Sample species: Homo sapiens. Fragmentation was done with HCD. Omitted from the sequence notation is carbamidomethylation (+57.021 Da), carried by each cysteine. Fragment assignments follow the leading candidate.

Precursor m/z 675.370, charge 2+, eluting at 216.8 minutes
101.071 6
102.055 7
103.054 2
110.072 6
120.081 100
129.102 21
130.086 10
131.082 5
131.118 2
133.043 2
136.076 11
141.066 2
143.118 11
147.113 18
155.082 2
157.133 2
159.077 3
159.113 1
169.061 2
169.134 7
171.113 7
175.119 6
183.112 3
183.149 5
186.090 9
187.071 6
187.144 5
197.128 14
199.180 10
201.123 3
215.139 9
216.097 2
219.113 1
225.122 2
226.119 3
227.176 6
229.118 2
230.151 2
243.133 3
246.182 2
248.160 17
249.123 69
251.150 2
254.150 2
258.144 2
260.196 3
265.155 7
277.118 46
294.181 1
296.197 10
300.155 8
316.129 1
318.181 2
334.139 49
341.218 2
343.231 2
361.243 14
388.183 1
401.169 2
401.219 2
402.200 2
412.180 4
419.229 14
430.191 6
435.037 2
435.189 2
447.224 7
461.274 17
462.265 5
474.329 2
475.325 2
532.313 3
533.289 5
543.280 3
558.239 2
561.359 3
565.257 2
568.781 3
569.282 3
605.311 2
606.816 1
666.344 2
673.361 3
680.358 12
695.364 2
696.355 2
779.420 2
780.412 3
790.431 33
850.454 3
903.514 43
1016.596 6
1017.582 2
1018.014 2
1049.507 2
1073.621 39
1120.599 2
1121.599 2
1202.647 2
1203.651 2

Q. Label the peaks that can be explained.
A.
147.113: y1 +K
248.160: y2 +T
361.243: y3 +I
474.329: y4 +I
561.359: y5 +S
790.431: y7 +DN
903.514: y8 +L
1016.596: y9 +L
1073.621: y10 +G
277.118: b2 +FE
334.139: b3 +G
447.224: b4 +L
129.102: y1-H2O
130.086: y1-NH3
230.151: y2-H2O
343.231: y3-H2O
316.129: b3-H2O
249.123: a2
419.229: a4
143.118: internal GL-CO
159.077: internal EG-CO
169.061: internal EG-H2O
171.113: internal GL
183.112: internal SI-H2O
187.071: internal EG
187.144: internal IT-CO
197.128: internal IT-H2O
199.180: internal LL-CO
201.123: internal SI
215.139: internal IT
227.176: internal LL
229.118: internal LD
300.155: internal EGL
430.191: internal LDNS
102.055: Imm-E
120.081: Imm-F

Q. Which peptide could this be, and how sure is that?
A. FEGLLDNSIITK (0.99)

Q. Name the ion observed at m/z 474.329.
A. m/z 474.329 represents y4, namely the last 4 residues (IITK), charge 1+.